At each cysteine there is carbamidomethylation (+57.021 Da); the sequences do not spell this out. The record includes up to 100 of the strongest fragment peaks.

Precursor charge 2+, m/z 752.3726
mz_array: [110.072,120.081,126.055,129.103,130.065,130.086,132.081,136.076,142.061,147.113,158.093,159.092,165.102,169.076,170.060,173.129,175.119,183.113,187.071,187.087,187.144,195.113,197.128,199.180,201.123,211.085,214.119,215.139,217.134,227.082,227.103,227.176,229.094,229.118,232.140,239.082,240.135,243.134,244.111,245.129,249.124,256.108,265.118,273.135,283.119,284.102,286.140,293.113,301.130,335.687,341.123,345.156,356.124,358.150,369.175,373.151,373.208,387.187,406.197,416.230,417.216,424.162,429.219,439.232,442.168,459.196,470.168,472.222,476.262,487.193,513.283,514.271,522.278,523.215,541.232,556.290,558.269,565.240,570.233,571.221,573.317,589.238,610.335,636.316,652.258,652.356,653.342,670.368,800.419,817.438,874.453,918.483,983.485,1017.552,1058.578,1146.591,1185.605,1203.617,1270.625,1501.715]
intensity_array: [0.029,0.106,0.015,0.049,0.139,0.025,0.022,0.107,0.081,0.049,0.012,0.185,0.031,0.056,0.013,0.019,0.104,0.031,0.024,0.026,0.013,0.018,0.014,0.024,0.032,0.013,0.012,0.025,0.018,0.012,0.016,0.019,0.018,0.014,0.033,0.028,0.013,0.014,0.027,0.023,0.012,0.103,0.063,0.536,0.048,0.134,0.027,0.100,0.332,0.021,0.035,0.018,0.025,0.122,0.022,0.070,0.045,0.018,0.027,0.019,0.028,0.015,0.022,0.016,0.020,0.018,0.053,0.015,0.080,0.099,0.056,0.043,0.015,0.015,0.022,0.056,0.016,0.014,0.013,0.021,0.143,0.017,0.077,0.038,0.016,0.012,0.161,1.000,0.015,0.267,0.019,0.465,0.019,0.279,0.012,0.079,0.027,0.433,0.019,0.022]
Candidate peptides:
1. NWGEVTFPPPFGR (confidence 0.99)
Mods: none; Theoretical neutral mass: 1502.7306 Da; Precursor mass error: -0.0 ppm; Intensity explained: 73%; Neutral mass: 1502.731 Da
Fragment matches:
ion	m/z
y1	175.119
y2	232.140
y4	476.262
y5	573.317
y6	670.368
y6(2+)	335.687
y7	817.438
y8	918.483
y9	1017.552
y10	1146.591
y11	1203.617
b2	301.130
b3	358.150
b4	487.193
y1-NH3	158.093
y5-NH3	556.290
y6-NH3	653.342
y11-H2O	1185.605
b2-H2O	283.119
b2-NH3	284.102
b3-NH3	341.123
b4-NH3	470.168
a2	273.135
a4	459.196
int VT-CO	173.129
int VT-H2O	183.113
int GE	187.071
int PP	195.113
int VT	201.123
int FP-CO	217.134
int EV	229.118
int FP	245.129
int TF	249.124
int GEV	286.140
int WGE	373.151
int GEVT	387.187
int FPPP	439.232
int WGEV	472.222
immonium F	120.081
immonium W	159.092

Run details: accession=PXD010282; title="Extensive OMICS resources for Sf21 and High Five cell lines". The study covers Spodoptera frugiperda and Trichoplusia ni. Recorded for this sample: strain: Sf21; material: cells; extract: tryptic peptides, high pH reversed-phase prefractionated; method: MaxQuant Andromeda peak list, HCD FTMS. Protease used: trypsin. Peaks come from MaxQuant's processed lists, in which most multiply charged fragments are given as 1+.